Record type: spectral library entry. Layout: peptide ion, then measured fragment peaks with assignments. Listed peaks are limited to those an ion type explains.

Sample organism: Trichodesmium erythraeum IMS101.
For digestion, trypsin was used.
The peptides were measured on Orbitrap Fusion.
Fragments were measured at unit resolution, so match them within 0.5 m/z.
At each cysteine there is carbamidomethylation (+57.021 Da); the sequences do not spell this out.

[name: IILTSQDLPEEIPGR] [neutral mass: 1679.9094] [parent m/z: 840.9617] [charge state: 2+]
      m/z    height     label
   175.01      24.9        y1
   199.07      39.8        a2
   227.06      55.8        b2
   329.13      41.7        y3
   442.24      31.2        y4
   797.28     100.0        y7
   798.33      39.9    y7 13C
   910.39      54.6        y8
   911.38      22.7    y8 13C
  1240.51      47.8       y11
  1341.56      35.0       y12
  1342.52      25.6   y12 13C
$$$$
Confidence in the match: 0.99

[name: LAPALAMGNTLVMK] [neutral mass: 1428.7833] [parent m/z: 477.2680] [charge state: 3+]
      m/z    height     label
   147.02      25.3        y1
   157.02      57.0        a2
   185.11      34.2        b2
   278.09      43.9        y2
   282.14      79.3        b3
   325.10      27.6        a4
   353.18     100.0        b4
   354.14      21.6    b4 13C
   377.14      40.5        y3
   466.20      41.0        b5
   467.17      16.2    b5 13C
   490.22      28.4        y4
   537.24      23.1        b6
   591.20      27.5        y5
   705.29      15.7        y6
   745.26      16.3    y7-NH3
   762.31      63.9        y7
   763.28      23.8    y7 13C
$$$$
Confidence in the match: 0.99

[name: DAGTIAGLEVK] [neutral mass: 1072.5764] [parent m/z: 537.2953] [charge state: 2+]
      m/z    height     label
   147.03      15.2        y1
   159.05      88.7        a2
   187.01      52.7        b2
   226.12      16.8    b3-H2O
   244.02      26.1        b3
   246.10      28.0        y2
   327.05      39.6    b4-H2O
   344.99      38.3        b4
   375.12      16.1        y3
   440.09      16.3    b5-H2O
   545.23      67.8        y5
   616.28     100.0        y6
   617.29      29.6    y6 13C
   729.32      57.6        y7
   730.35      22.7    y7 13C
   830.35      17.9        y8
   869.44      16.4    y9-H2O
   887.42      49.5        y9
   888.40      23.6    y9 13C
$$$$
Confidence in the match: 0.99

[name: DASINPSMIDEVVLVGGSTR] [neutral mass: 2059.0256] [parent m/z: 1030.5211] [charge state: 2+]
      m/z    height     label
   159.02      15.1        a2
   187.02      28.6        b2
   256.04      25.6    b3-H2O
   274.00      33.9        b3
   370.05      15.1    b4-NH3
   477.18      93.3        y5
   484.20      17.0    b5-NH3
   576.19      17.1        y6
   689.30      39.6        y7
   690.34      20.0    y7 13C
   788.28      50.8        y8
   887.38      35.1        y9
  1016.46      49.0       y10
  1017.49      36.4   y10 13C
  1131.47      65.5       y11
  1132.46      38.9   y11 13C
  1244.59      60.2       y12
  1559.65      86.6       y15
  1560.64     100.0   y15 13C
  1673.68      29.2       y16
  1674.66      22.1   y16 13C
$$$$
Confidence in the match: 0.99

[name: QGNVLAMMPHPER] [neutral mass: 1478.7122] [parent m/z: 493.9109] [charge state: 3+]
      m/z    height     label
   175.02      46.5        y1
   401.21      93.3        y3
   402.15      31.3    y3 13C
   538.22      29.3        y4
   635.23     100.0        y5
   636.28      49.9    y5 13C
   696.28      28.4    b7-H2O
   766.28      29.7        y6
$$$$
Confidence in the match: 0.99